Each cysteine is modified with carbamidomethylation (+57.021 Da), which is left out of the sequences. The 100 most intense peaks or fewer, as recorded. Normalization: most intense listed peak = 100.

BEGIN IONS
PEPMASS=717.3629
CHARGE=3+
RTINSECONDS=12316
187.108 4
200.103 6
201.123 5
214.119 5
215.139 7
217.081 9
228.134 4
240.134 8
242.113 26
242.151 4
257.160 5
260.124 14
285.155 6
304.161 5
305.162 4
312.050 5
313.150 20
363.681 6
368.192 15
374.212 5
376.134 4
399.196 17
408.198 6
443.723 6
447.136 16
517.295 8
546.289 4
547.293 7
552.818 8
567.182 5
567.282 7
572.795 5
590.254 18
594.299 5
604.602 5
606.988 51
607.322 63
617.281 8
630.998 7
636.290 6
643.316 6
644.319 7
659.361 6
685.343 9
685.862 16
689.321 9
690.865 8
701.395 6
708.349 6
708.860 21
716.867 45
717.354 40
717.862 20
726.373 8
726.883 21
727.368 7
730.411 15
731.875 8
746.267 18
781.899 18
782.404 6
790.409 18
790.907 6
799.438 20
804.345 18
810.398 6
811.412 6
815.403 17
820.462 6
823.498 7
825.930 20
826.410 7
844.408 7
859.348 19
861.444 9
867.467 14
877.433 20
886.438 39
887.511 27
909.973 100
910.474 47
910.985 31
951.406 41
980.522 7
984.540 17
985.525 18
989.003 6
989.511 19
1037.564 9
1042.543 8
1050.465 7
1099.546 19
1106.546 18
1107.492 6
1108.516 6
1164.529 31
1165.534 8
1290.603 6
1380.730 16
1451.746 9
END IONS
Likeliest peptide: TASAPAAQAGASQGLHALLEER with an M+1 precursor
ID confidence: 90%
Formula: C90H149N29O32
Explained intensity: 32%
Measured neutral mass: 2149.067 Da (M+1 peak)
Residues whose order the peaks leave open: T1-A2, A11-Q13, G14-L15, L19-E20, E21-R22
Fragment annotation:
y18²⁺	909.973
y18²⁺ isotope	910.474
b3-H2O	242.113
b4-H2O	313.150
y16²⁺	825.930
y20²⁺ isotope	989.511
y15²⁺	790.409
y15-NH3²⁺	781.899
y13	1380.730
y6	730.411
internal-PAAQ	368.192
b3	260.124
y7	867.467
y17²⁺	861.444
y14	1451.746
y9	1037.564
y13²⁺	690.865
internal-APA	240.134
y14²⁺	726.373
y4 isotope	547.293
b10	826.410
y20²⁺	989.003
internal-AGA	200.103
y5	659.361
y15-NH3²⁺ isotope	782.404
y15²⁺ isotope	790.907
y2	304.161
y4	546.289

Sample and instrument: Origin (species): Homo sapiens. The sample: material: cell lysate tryptic digest; method: 1D RP UHPLC-MS/MS, 600 min gradient. Which fragmentation method? HCD.